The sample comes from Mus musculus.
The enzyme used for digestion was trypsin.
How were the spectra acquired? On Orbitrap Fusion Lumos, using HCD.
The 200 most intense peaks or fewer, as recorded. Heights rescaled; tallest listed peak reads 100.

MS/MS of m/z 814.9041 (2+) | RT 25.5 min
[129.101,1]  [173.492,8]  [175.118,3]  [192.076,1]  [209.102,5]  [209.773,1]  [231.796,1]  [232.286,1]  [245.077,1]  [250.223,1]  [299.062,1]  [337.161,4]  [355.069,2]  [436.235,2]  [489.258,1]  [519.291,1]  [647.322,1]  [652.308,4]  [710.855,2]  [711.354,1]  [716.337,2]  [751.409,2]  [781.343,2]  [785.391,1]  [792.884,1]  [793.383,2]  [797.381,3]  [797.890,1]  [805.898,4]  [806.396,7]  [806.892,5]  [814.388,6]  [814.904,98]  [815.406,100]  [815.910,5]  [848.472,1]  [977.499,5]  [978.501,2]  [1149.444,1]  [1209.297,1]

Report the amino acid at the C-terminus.
Arginine, symbol R.

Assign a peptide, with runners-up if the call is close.
AHQVTDESLESTRR
Certainty: very high

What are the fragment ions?
175.118 (y1) | 519.291 (y4) | 848.472 (y7) | 977.499 (y8) | 489.258 (y8²⁺) | 710.855 (y12²⁺) | 209.102 (b2) | 337.161 (b3) | 436.235 (b4) | 652.308 (b6) | 781.343 (b7) | 805.898 (prec-H2O²⁺) | 806.396 (prec-NH3²⁺) | 814.904 (prec²⁺) | 245.077 (internal DE) | 711.354 (y12²⁺ isotope) | 806.892 (prec-NH3²⁺ isotope) | 815.406 (prec²⁺ isotope) | 815.910 (prec²⁺ 2nd isotope) | 978.501 (y8 isotope)

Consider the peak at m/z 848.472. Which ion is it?
Peak m/z 848.472 -> y7: the last 7 residues (SLESTRR), charge 1+.

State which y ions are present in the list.
y1, y4, y7, y8 and y12.